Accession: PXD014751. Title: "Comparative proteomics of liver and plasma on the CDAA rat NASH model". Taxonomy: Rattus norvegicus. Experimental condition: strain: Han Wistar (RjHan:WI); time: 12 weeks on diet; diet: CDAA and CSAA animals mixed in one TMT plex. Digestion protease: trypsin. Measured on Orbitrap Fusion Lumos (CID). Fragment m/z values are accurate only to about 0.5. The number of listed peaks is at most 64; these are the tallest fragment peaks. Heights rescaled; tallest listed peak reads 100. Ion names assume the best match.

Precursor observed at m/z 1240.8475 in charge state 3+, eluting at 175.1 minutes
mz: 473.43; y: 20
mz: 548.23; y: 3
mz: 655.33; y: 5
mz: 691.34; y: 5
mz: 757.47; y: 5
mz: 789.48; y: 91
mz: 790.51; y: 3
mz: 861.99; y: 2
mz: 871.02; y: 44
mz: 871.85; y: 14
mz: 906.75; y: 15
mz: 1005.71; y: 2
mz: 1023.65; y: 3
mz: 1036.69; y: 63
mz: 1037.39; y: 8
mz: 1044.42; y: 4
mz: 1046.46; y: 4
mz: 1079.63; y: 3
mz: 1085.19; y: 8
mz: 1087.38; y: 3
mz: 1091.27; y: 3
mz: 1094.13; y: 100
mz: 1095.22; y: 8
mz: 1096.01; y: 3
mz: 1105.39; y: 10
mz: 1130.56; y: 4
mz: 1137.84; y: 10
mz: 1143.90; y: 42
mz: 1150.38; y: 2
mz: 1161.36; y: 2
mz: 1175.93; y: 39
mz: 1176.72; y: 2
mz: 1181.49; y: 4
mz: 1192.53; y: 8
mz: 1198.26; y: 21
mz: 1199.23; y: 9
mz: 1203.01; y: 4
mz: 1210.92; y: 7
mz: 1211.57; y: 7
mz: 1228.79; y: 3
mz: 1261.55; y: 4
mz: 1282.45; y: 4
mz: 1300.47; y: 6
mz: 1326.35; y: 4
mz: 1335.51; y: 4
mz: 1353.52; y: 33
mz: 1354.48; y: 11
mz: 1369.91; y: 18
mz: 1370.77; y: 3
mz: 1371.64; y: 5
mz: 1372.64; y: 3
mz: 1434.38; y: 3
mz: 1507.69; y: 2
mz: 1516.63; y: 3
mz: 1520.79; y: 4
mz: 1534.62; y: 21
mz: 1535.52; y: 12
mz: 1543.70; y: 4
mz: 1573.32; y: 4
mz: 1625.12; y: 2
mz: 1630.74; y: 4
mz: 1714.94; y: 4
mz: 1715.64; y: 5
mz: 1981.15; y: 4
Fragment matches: {"1094.13": "y17^2+", "789.48": "y12^2+", "1036.69": "y16^2+", "871.02": "y13^2+", "1143.90": "y28^3+", "1175.93": "y18^2+", "1353.52": "b12-H2O", "1534.62": "b13", "1198.26": "b21-H2O^2+ or y29^3+", "473.43": "y2", "1369.91": "y22^2+", "906.75": "y14^2+", "1535.52": "b13 13C", "1354.48": "b12-H2O 13C", "1137.84": "y28-H2O^3+ or y28-NH3^3+", "1105.39": "y27-H2O^3+", "1085.19": "y17-H2O^2+", "1210.92": "y19^2+", "1300.47": "b11", "691.34": "b6", "1371.64": "b12", "1630.74": "y26^2+", "1261.55": "y20^2+", "1714.94": "y28^2+", "1326.35": "y21^2+", "1181.49": "b10-H2O", "1282.45": "b11-H2O", "1573.32": "y25^2+", "1372.64": "b12 13C", "1434.38": "y23^2+", "548.23": "a5", "1516.63": "b13-H2O"}
Matches:
1. [+42.0106]-SYPADDYESETAYDPYAYPGDYDM[+15.9949]HTGDPK[+229.1629]	confident, 99%
Modified residues: acetylation on the N-terminus, oxidation on M24 and a TMT 6/10/11-plex tag on K30 | Formula: C162[13C]4H223N34[15N]O61S | Calculated monoisotopic mass: 3719.5249 Da | Mass error: -1.1 ppm | Intensity explained: 82% | Backbone bonds with an ion: 16 of 29 | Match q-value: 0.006 | Protein: Eukaryotic translation initiation factor 3 subunit L (Eif3l, G3V7G9) | Species: Rattus norvegicus | Observed mass: 3719.521 Da